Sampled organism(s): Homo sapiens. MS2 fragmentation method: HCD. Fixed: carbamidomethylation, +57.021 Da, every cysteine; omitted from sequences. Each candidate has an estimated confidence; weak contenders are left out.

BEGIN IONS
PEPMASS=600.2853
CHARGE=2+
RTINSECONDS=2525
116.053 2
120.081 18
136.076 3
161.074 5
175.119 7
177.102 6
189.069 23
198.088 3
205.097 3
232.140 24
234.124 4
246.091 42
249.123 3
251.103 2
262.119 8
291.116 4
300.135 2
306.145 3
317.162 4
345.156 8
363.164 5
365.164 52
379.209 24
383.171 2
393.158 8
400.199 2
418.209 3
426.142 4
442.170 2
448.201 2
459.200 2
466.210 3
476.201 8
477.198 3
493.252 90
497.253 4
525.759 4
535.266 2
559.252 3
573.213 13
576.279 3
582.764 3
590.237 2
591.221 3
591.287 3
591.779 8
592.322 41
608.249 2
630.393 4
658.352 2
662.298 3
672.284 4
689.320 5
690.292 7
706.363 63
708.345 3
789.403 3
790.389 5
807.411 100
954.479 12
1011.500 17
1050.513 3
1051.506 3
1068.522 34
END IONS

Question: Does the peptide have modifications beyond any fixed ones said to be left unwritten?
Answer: No, none.

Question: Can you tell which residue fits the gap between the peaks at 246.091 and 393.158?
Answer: A difference of 147.067 is observed; it matches phenylalanine (F), residue mass 147.068.

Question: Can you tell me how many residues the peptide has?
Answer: 11 residues.

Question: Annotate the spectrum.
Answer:
y1 +R	175.119
y2 +G	232.140
y3 +F	379.209
y4 +N	493.252
y5 +V	592.322
y6 +N	706.363
y7 +T	807.411
y8 +F	954.479
y9 +G	1011.500
y10 +G	1068.522
b2 +MG	189.069
b3 +G	246.091
b4 +F	393.158
b6 +TN	608.249
y7-H2O	789.403
y7-NH3	790.389
y9-H2O^2+	497.253
y10-H2O	1050.513
y10-H2O^2+	525.759
b5-H2O	476.201
b6-H2O	590.237
b6-NH3	591.221
b7-NH3	690.292
a2	161.074
a4	365.164
internal-GF-CO	177.102
internal-GF	205.097
internal-NF-CO	234.124
internal-FT	249.123
internal-NF	262.119
internal-GFT	306.145
internal-FTN-H2O	345.156
internal-FTN	363.164
internal-VNFG	418.209
imm F	120.081

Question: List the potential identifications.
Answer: MGGFTNVNFGR - 0.99